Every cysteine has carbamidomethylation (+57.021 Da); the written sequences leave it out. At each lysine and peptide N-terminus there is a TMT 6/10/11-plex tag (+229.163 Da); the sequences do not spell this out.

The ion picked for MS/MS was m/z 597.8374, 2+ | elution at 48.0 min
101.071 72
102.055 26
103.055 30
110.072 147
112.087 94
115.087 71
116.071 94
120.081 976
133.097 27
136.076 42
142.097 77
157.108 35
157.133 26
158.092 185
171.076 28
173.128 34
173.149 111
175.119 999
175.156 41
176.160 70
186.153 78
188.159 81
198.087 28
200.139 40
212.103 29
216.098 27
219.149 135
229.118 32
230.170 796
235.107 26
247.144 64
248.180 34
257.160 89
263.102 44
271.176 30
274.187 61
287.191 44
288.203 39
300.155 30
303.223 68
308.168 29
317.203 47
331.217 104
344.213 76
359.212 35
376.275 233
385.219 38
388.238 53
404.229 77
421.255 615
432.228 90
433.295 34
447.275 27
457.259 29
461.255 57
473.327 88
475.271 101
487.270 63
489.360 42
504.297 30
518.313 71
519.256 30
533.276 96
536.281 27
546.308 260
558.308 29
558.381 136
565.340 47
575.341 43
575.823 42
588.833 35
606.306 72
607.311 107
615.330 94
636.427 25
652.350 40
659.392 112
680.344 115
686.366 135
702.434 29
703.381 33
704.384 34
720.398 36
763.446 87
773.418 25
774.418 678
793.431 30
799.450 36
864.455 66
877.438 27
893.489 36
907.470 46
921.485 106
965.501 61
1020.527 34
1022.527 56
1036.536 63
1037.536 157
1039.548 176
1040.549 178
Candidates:
* TGSALDFVR (very high)
Formula: C50[13C]4H88N13[15N]O16; Theoretical neutral mass: 1193.6607 Da; Precursor mass error: -0.4 ppm; Explained intensity: 59%; From protein: Collagen alpha-3(VI) chain (COL6A3, P12111); Protein positions: 525-533; Protein's organism: Homo sapiens; Neutral mass: 1193.660 Da; Peptide ends: one end was not made by the enzyme; Residues whose order the peaks leave open: none
Identified fragments: 112.087 immonium R-17, 120.081 immonium F, 157.108 y1-18, 158.092 y1-17, 175.119 y1, 198.087 int. GSA-18, 216.098 int. GSA, 219.149 int. FV-28, 229.118 int. LD, 230.170 tag ion, 235.107 int. DF-28, 247.144 int. FV, 257.160 y2-17, 263.102 int. DF, 274.187 y2, 300.155 int. ALD, 303.223 a1, 331.217 b1, 388.238 b2, 421.255 y3, 447.275 a3, 457.259 b3-18, 475.271 b3, 518.313 a4, 519.256 y4-17, 536.281 y4, 546.308 b4, 588.833 p-18(2+), 659.392 b5, 703.381 y6-17, 720.398 y6, 774.418 b6, 864.455 y8, 893.489 a7, 921.485 b7

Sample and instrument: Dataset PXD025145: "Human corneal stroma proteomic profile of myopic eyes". Material from Homo sapiens was analysed. Sample details: run type: fraction series; material: corneal stroma tissue (surgical lenticule); clinical group: myopia; tmt channels: low myopia (3 pools) and high myopia (3 pools); fraction: fraction 8. The proteins underwent trypsin digestion. The instrument was Q Exactive, and the fragmentation method was HCD.